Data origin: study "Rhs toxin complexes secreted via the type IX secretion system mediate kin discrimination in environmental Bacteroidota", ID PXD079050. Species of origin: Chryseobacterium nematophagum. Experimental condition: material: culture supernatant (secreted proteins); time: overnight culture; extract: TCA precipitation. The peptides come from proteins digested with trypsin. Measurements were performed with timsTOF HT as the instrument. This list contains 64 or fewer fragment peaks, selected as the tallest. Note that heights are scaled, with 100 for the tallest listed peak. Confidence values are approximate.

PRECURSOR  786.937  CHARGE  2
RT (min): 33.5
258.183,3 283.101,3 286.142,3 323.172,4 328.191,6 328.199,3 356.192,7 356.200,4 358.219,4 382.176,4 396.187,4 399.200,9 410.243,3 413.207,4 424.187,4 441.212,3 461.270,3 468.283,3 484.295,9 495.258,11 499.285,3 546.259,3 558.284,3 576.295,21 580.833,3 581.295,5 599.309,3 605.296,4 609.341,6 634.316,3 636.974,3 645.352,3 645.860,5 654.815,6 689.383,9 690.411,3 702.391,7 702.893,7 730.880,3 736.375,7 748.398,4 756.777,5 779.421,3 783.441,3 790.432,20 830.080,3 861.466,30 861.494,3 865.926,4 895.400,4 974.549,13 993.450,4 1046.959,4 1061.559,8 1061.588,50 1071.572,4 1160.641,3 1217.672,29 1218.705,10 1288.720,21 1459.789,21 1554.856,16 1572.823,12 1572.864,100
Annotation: 461.270 (y4), 576.295 (y5), 689.383 (y6), 790.432 (y7), 861.466 (y8), 974.549 (y9), 1061.588 (y10), 1160.641 (y11), 580.833 (y11^2), 1217.672 (y12), 609.341 (y12^2), 1288.720 (y13), 1459.789 (y15), 356.192 (b4), 413.207 (b5), 599.309 (b7), 783.441 (b9), 258.183 (y2-NH3), 558.284 (y5-H2O), 396.187 (b5-NH3), 495.258 (b6-NH3), 581.295 (b7-H2O), 328.199 (a4), 1572.864 (parent)
Top hit: IGNAGVSIATLDDAKK, very strong
Elemental formula: C67H117N19O24
Theoretical neutral mass: 1571.8519 Da
Matched intensity: 65%
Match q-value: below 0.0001
Source protein: Fused isobutyryl-CoA mutase (icmF, A0A3M7L633)
Measured neutral mass: 1571.859 Da
Order taken from the database: G2-N3, D13-K16